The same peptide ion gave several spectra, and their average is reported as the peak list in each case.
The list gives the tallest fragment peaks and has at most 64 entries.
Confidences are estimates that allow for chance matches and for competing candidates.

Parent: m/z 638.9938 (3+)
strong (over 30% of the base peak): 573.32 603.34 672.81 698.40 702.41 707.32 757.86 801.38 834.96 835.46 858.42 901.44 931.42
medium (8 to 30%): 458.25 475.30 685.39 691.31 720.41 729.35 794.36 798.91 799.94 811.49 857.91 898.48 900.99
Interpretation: LSLSGLWQVHSPSSSSSR, 99%
Theoretical neutral mass: 1913.9595 Da
Share of listed intensity explained: 51%
Bonds covered: 8 of 17
Residues whose order the peaks leave open: W7-V9, H10-S11, P12-R18
What each peak is:
| m/z | ion |
|---|---|
| 707.32 | y7 |
| 931.42 | y9 |
| 672.81 | y12^2 |
| 729.35 | y13^2 |
| 757.86 | y14^2 |
| 801.38 | y15^2 |
| 857.91 | y16^2 |
| 901.44 | y17^2 |
| 458.25 | b5 |
| 858.42 | y16^2 isotope |

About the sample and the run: The biological material was derived from Zea mays. Which fragmentation method? CID.